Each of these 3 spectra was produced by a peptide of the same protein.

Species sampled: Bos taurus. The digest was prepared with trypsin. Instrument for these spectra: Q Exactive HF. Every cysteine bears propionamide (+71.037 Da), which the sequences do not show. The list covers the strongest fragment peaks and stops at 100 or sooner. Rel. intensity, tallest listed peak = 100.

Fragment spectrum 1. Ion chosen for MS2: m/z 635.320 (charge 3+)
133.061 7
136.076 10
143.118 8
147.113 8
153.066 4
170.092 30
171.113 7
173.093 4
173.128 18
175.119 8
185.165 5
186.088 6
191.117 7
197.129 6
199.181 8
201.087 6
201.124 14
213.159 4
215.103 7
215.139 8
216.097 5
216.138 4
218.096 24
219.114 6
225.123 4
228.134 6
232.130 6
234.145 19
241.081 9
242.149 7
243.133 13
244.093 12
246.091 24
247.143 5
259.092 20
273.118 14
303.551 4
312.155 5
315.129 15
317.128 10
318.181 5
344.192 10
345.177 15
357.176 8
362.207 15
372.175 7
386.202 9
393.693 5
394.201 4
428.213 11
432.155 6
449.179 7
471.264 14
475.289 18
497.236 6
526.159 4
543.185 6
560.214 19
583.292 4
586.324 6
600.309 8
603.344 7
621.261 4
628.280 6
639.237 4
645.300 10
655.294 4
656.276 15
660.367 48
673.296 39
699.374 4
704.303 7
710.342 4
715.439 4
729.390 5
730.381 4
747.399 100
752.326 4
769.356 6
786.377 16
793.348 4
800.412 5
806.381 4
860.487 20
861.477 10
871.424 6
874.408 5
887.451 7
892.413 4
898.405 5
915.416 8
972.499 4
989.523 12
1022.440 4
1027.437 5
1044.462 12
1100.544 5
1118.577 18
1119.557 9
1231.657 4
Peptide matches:
  NMADQIIQ[+0.9840]EISGQIQSK (confidence 99%)
Matched peaks:
m/z 147.113: y1
m/z 173.093: y3-NH3++
m/z 173.128: int. IS-CO
m/z 186.088: int. GQ
m/z 201.124: int. IS
m/z 215.139: int. IQ[+0.9840]-CO
m/z 216.097: int. QS
m/z 216.138: y2-H2O
m/z 218.096: a2
m/z 234.145: y2
m/z 241.081: int. Q[+0.9840]E-H2O
m/z 242.149: int. QI
m/z 243.133: int. IQ[+0.9840]
m/z 244.093: int. DQ
m/z 246.091: b2
m/z 259.092: int. Q[+0.9840]E
m/z 273.118: int. SGQ
m/z 315.129: int. ADQ
m/z 317.128: b3
m/z 344.192: y3-H2O
m/z 345.177: y3-NH3
m/z 357.176: int. DQI
m/z 362.207: y3
m/z 372.175: int. IQ[+0.9840]E
m/z 386.202: int. ISGQ
m/z 428.213: int. ADQI
m/z 432.155: b4
m/z 475.289: y4
m/z 543.185: b5-NH3
m/z 560.214: b5
m/z 586.324: y5-NH3
m/z 603.344: y5
m/z 645.300: a6
m/z 655.294: b6-H2O
m/z 656.276: b6-NH3
m/z 660.367: y6
m/z 673.296: b6
m/z 729.390: y7-H2O
m/z 730.381: y7-NH3
m/z 747.399: y7
m/z 769.356: b7-NH3
m/z 786.377: b7
m/z 860.487: y8
m/z 898.405: b8-NH3
m/z 915.416: b8
m/z 972.499: y9-NH3
m/z 989.523: y9
m/z 1027.437: b9-NH3
m/z 1044.462: b9
m/z 1100.544: y10-H2O
m/z 1118.577: y10
m/z 1231.657: y11

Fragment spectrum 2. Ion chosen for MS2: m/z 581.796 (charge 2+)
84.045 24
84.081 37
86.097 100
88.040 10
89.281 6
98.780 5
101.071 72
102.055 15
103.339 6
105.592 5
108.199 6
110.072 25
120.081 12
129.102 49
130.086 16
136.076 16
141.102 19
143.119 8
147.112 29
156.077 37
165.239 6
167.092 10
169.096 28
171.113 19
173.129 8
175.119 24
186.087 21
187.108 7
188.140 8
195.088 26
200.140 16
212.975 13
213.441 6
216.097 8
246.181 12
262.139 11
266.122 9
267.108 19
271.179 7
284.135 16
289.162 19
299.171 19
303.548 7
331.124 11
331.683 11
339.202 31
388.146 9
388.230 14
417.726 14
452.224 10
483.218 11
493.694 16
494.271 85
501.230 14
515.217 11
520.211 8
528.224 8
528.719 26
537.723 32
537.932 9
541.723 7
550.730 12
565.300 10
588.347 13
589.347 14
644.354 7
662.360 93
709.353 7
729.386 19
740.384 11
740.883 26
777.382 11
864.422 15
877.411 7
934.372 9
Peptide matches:
  LGQSDPAPLQH (confidence 99%)
Matched peaks:
m/z 84.045: Imm-Q-NH3
m/z 86.097: Imm-L/I
m/z 88.040: Imm-D
m/z 101.071: Imm-Q
m/z 110.072: Imm-H
m/z 143.119: a2
m/z 156.077: y1
m/z 171.113: b2
m/z 266.122: y2-H2O
m/z 267.108: y2-NH3
m/z 271.179: a3
m/z 284.135: y2
m/z 299.171: b3
m/z 331.124: int. QSD
m/z 331.683: y6++
m/z 339.202: int. PLQ
m/z 388.146: int. GQSD
m/z 483.218: b5-H2O
m/z 494.271: y4
m/z 501.230: b5
m/z 662.360: y6
m/z 777.382: y7
m/z 864.422: y8

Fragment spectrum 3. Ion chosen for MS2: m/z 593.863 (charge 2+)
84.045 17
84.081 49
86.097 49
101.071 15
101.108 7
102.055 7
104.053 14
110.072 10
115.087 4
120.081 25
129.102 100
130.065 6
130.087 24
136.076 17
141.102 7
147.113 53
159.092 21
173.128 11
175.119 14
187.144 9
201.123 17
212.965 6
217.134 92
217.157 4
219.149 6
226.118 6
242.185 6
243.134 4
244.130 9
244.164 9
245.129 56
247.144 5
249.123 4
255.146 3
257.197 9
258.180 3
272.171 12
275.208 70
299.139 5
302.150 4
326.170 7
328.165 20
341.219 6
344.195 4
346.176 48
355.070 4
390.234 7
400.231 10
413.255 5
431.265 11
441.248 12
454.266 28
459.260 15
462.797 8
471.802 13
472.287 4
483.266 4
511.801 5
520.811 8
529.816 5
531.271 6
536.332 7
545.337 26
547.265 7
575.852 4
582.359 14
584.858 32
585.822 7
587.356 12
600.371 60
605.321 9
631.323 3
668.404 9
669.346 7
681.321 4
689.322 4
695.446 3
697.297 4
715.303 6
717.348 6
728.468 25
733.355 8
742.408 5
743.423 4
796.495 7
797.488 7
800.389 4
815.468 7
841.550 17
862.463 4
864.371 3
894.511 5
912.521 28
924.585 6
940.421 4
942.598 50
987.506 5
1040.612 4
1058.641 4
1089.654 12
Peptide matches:
  PFTIKPLDKK (confidence 99%)
Matched peaks:
m/z 84.081: Imm-K-NH3
m/z 86.097: Imm-L/I
m/z 101.108: Imm-K
m/z 120.081: Imm-F
m/z 129.102: y1-H2O
m/z 130.087: y1-NH3
m/z 147.113: y1
m/z 217.134: a2
m/z 242.185: int. IK
m/z 244.130: int. DK
m/z 245.129: b2
m/z 249.123: int. FT
m/z 257.197: y2-H2O
m/z 258.180: y2-NH3
m/z 275.208: y2
m/z 326.170: int. PLD
m/z 328.165: b3-H2O
m/z 346.176: b3
m/z 390.234: y3
m/z 431.265: a4
m/z 441.248: b4-H2O
m/z 454.266: int. KPLD
m/z 459.260: b4
m/z 462.797: y8-H2O++
m/z 471.802: y8++
m/z 511.801: b9-H2O++
m/z 520.811: b9++
m/z 536.332: y9-H2O++
m/z 545.337: y9++
m/z 582.359: y5-H2O
m/z 584.858: p-H2O++
m/z 587.356: b5
m/z 600.371: y5
m/z 728.468: y6
m/z 797.488: b7
m/z 841.550: y7
m/z 894.511: b8-H2O
m/z 912.521: b8
m/z 924.585: y8-H2O
m/z 942.598: y8
m/z 1040.612: b9

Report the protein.
Transketolase (TKT, Q6B855).

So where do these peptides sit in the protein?
LGQSDPAPLQH (187-197), NMADQIIQEISGQIQSK (265-281), PFTIKPLDKK (534-543).

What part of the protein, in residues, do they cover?
6% (38 of 623 residues).